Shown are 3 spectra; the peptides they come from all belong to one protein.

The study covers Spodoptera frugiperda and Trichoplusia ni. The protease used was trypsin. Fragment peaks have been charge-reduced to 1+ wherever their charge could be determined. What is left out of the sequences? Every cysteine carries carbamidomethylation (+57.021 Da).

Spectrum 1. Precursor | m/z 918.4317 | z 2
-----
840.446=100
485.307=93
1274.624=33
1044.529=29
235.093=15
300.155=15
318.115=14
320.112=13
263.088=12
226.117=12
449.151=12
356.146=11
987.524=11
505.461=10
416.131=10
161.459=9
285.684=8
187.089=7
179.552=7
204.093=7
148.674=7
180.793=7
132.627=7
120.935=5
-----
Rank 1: MMGELTEGFPEEPQIK
Confidence: 99%
What each peak is:
485.31 → y(4)
840.45 → y(7)
1044.53 → y(9)
1274.62 → y(11)
263.09 → b(2)
320.11 → b(3)
449.15 → b(4)
235.09 → a(2)
226.12 → PQ internal
300.16 → GEL internal
356.15 → PEE internal

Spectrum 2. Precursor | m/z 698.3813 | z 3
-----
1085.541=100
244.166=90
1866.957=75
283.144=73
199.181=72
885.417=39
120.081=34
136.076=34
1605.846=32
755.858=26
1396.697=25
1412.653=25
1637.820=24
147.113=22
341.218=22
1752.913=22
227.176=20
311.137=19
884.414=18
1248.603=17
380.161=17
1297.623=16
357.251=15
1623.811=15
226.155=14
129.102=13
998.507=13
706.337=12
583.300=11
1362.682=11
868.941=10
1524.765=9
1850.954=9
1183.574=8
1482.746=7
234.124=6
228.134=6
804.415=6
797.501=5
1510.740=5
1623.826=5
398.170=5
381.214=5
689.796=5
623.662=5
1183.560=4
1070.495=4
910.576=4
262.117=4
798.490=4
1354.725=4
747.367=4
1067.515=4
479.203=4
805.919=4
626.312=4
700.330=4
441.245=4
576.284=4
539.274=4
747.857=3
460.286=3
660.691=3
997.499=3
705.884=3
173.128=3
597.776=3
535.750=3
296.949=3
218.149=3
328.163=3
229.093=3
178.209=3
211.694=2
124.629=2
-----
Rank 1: LINFGGHGYSHILNNVLPK
Confidence: 99%
What each peak is:
147.11 → y(1)
244.17 → y(2)
357.25 → y(3)
797.50 → y(7)
910.58 → y(8)
1354.73 → y(12)
1605.85 → y(15)
1752.91 → y(16)
1866.96 → y(17)
660.69 → y(18)+++
227.18 → b(2)
341.22 → b(3)
1183.56 → b(11)
1637.82 → b(15)
868.94 → b(16)++
129.10 → y(1)-H2O
226.16 → y(2)-H2O
199.18 → a(2)
228.13 → IN internal
229.09 → NN internal
234.12 → NF-CO internal
262.12 → NF internal
328.16 → NNV internal
441.25 → LNNV internal
120.08 → F immonium
136.08 → Y immonium

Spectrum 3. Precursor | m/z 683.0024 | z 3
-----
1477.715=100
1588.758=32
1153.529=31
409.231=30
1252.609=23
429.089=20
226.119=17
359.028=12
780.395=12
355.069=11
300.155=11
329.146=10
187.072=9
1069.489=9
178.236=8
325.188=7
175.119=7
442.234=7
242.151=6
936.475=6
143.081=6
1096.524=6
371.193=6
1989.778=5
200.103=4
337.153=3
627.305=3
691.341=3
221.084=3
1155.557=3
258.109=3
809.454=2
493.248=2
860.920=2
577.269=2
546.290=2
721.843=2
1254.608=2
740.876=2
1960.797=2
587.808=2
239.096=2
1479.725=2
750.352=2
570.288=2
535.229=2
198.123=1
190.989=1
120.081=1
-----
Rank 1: AAGELQPQVGCGVSFHPHR
Confidence: 99%
What each peak is:
175.12 → y(1)
409.23 → y(3)
546.29 → y(4)
780.40 → y(6)
936.48 → y(8)
1096.52 → y(9)
1153.53 → y(10)
577.27 → y(10)++
1252.61 → y(11)
1477.72 → y(13)
143.08 → b(2)
200.10 → b(3)
329.15 → b(4)
442.23 → b(5)
570.29 → b(6)
1588.76 → y(14)-NH3
187.07 → GE internal
198.12 → QP-CO internal
226.12 → QP internal
242.15 → LQ internal
258.11 → AGE internal
300.16 → GEL internal
325.19 → PQV internal
371.19 → ELQ internal
120.08 → F immonium

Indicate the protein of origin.
Phosphotriesterase-related protein (LOC113498045, A0A7E5VZM3, Trichoplusia ni).

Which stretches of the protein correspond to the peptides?
MMGELTEGFPEEPQIK (148-163), AAGELQPQVGCGVSFHPHR (186-204), LINFGGHGYSHILNNVLPK (305-323).

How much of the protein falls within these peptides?
Of 350 residues, they cover 54 (15%).